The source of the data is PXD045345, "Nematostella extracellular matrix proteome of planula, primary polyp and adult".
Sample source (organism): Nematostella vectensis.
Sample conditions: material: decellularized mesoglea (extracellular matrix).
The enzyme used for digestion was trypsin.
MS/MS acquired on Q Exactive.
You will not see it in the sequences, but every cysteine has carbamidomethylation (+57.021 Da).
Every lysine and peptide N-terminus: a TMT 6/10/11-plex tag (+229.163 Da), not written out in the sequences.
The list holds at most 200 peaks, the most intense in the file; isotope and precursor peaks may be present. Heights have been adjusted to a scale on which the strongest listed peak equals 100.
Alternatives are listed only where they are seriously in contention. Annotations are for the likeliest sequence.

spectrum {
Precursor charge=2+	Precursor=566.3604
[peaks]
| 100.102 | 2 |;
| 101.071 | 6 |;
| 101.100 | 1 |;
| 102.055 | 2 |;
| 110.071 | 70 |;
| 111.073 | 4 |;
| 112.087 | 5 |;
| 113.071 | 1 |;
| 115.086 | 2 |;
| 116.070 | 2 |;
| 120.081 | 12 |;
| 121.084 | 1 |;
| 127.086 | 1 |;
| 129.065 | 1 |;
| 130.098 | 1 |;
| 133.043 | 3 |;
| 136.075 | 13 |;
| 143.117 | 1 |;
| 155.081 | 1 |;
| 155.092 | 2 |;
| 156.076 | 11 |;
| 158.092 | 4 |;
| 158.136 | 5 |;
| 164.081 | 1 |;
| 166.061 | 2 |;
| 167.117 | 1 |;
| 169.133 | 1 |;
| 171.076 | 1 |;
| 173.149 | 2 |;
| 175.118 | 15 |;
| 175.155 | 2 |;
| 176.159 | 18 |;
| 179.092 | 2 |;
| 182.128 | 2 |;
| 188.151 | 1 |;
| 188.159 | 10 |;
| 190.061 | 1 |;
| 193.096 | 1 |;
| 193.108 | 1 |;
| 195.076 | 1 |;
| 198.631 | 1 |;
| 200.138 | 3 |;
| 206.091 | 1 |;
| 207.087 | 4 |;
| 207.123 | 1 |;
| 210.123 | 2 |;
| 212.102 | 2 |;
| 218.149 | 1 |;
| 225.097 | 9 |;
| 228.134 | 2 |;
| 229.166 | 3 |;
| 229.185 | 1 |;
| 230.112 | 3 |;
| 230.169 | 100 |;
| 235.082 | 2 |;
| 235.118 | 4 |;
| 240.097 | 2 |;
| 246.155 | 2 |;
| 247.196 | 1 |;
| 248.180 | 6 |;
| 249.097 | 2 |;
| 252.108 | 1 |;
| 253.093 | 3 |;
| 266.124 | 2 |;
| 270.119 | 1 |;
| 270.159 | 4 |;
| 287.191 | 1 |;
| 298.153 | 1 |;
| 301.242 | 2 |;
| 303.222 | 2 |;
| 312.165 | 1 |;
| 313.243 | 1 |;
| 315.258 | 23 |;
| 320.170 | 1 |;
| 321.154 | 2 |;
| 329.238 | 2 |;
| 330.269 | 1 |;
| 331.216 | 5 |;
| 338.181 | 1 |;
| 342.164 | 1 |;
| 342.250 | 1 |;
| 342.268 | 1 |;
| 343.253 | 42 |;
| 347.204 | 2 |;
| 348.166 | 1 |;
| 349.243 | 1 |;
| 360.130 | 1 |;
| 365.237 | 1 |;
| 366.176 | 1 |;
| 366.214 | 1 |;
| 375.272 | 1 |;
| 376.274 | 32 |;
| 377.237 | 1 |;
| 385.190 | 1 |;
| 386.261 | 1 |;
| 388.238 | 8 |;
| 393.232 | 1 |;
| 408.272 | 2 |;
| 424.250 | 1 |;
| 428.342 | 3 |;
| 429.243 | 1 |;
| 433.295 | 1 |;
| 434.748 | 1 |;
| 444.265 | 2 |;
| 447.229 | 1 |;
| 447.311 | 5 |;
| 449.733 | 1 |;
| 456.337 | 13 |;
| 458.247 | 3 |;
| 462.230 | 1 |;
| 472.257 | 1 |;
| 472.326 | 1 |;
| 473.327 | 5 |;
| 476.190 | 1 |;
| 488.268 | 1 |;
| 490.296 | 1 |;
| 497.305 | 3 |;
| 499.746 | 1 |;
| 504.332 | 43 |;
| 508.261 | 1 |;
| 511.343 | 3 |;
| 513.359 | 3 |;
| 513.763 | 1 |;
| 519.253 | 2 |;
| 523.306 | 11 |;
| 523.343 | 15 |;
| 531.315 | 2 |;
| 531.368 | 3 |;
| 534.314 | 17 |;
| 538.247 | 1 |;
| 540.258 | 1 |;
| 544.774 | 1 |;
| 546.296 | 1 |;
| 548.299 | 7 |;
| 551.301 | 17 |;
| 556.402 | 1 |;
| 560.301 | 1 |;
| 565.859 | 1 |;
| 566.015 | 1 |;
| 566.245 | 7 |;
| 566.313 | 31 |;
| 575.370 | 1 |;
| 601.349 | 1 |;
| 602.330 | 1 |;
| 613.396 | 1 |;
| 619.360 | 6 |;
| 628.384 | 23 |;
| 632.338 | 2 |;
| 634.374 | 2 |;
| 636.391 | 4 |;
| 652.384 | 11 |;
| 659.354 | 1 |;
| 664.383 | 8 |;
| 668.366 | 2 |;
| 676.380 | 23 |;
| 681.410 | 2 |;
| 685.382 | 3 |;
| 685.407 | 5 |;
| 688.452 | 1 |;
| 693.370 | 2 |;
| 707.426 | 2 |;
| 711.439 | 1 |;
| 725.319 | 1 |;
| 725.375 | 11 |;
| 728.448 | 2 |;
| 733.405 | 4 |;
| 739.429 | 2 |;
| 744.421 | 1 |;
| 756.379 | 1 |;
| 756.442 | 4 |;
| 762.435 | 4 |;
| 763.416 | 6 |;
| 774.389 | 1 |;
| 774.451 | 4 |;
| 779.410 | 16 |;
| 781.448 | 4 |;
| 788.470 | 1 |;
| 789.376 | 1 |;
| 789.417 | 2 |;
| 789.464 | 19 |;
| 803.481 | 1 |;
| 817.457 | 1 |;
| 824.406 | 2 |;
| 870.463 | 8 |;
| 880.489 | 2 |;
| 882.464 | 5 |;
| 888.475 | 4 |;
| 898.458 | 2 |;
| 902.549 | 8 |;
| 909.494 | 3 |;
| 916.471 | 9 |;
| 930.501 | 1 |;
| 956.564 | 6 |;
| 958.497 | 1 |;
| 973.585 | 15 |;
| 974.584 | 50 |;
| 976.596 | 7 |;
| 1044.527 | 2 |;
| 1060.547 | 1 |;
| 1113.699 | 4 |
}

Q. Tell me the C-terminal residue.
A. K, that is, lysine.

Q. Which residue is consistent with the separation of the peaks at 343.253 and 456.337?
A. That is a gap of 113.084, so it matches leucine or isoleucine (L/I) (residue mass 113.084).

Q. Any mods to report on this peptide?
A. No modification to report.

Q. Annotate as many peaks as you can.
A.
376.274 y1
447.311 y2
504.332 y3
619.360 y4
676.380 y5
789.464 y6
343.253 b1
456.337 b2
513.359 b3
628.384 b4
685.407 b5
756.442 b6
601.349 y4-18
602.330 y4-17
659.354 y5-17
315.258 a1
428.342 a2
728.448 a6
230.169 tag ion

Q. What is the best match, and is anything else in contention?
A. LIGDGAK (0.99)